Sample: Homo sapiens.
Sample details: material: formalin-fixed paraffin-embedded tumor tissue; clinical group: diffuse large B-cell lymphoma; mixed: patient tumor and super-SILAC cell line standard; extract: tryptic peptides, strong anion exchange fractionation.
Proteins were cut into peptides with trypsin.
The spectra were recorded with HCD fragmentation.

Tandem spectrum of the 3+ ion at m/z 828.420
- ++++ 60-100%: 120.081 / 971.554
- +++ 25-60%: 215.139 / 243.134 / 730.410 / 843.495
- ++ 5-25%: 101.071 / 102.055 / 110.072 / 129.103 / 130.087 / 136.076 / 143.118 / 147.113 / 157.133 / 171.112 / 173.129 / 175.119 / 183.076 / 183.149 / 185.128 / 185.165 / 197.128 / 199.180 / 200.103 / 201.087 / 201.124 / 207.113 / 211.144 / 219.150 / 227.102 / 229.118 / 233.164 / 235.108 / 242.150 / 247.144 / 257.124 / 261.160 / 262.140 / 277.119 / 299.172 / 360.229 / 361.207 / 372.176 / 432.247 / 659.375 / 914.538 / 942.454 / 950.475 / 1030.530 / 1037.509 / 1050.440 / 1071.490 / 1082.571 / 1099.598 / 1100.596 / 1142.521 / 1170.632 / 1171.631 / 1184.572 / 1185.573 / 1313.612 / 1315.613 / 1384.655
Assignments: {"y1": 147.113, "y2": 262.140, "y3": 361.207, "y4": 432.247, "y6": 659.375, "y7": 730.410, "y8": 843.495, "y9": 914.538, "y10": 971.554, "y11": 1099.598, "b2": 243.134, "b3": 372.176, "b8": 950.475, "b9": 1037.509, "b10": 1184.572, "b11": 1313.612, "b12": 1384.655, "y1-18": 129.103, "y1-17": 130.087, "y11-17": 1082.571, "a2": 215.139, "internal-AV-28": 143.118, "internal-AL-28": 157.133, "internal-AV": 171.112, "internal-EA-18": 183.076, "internal-AL": 185.128, "internal-AQ": 200.103, "internal-EA": 201.087, "internal-SF-28": 207.113, "internal-SF": 235.108, "internal-GAL": 242.150, "internal-AQG": 257.124, "internal-EF": 277.119, "internal-LAN": 299.172, "immonium Q": 101.071, "immonium E": 102.055, "immonium F": 120.081, "y11 13C": 1100.596, "b10 13C": 1185.573}
Match: LEEFGRFASFEAQGALANIAVDK (99%)
Modifications: none
Explained intensity: 72%
Bond coverage: 16 of 22
Organism: Homo sapiens
Residues the ladder does not order: L1-E2, F4-A8, N18-I19